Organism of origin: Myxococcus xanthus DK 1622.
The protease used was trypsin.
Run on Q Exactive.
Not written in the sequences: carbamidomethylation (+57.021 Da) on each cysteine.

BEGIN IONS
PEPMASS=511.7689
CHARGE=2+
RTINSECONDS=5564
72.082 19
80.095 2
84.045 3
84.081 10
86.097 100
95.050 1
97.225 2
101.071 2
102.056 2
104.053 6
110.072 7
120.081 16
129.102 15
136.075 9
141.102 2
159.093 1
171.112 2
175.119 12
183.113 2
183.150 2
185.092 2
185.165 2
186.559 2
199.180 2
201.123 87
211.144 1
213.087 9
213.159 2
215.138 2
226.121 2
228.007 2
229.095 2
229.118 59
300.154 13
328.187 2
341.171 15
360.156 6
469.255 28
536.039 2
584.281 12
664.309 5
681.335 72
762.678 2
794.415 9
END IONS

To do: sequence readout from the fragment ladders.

Precursor m/z 511.7689, charge 2+, neutral mass 1021.523 Da.

y series (read from the C-terminus; start 19.018, water plus a proton):
y1 175.119: +156.101 = R
y3 469.255: +294.136 = perhaps F + F
y4 584.281: +115.026 = D
y5 681.335: +97.054 = P
y6 794.415: +113.080 = L/I
Mass difference, last y ion to MH+: 228.12 = a mass that would fit D + L/I, or E + V

Putting the steps together: {228.12}LPD{294.136}R. This is not a full sequence. Mass does not tell L from I, so L stands for either.

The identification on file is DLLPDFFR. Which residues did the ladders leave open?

228.12 Da is DL, whose residues add up to 228.111.
294.136 Da is FF, whose residues add up to 294.137.
The whole peptide comes to 1021.523 Da, against 1021.523 measured.

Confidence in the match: 99%
Assigned peaks: 86.097 imm(L/I), 120.081 imm(F), 175.119 y1, 183.150 int. LP-CO, 185.092 int. PD-CO, 201.123 a2, 211.144 int. LP, 213.087 int. PD, 229.118 b2, 341.171 y5(2+), 360.156 int. PDF, 469.255 y3, 584.281 y4, 664.309 y5-NH3, 681.335 y5, 794.415 y6